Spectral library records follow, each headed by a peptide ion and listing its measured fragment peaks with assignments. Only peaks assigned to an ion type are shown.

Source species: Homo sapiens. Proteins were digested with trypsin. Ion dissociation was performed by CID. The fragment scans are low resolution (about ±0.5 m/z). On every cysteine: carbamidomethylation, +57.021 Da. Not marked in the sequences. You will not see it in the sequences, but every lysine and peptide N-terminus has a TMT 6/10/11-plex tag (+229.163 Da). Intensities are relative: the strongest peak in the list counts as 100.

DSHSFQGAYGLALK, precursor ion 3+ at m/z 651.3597
376.3 28 y1
377.4 3 y1 13C
489.4 32 y2
490.4 7 y2 13C
494.9 8 b7++
530.2 22 b8++
560.4 30 y3
561.4 9 y3 13C
611.9 30 b9++
628.4 3 a4
640.5 32 b10++
673.5 9 y4
674.5 5 y4 13C
697.0 66 b11++
730.5 25 y5
731.7 12 y5 13C
732.5 100 b12++
789.1 43 b13++
803.4 3 b5
893.6 11 y6
894.6 5 y6 13C
1021.7 3 y8
1059.6 3 b8
Reliability: 0.99

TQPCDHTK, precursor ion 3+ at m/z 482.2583
298.9 12 y3-H2O++
307.9 6 y3++
376.3 12 y1
377.3 2 y1 13C
459.3 13 b2
476.5 100 p-H2O+++
477.4 20 y2
478.4 2 y2 13C
494.0 6 y6++
535.4 6 b7++
614.4 4 y3
615.4 1 y3 13C
716.3 2 b4
831.4 15 b5
832.3 7 b5 13C
Reliability: 0.98

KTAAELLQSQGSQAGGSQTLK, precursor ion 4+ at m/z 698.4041
376.3 100 y1
489.4 84 y2
490.4 25 y2 13C
590.4 55 y3
593.6 49 b7++
657.6 79 b8++
660.5 77 a2
765.1 54 b10++
901.4 88 b13++ or y7-H2O
919.5 30 y7
920.5 19 y7 13C
Reliability: 0.99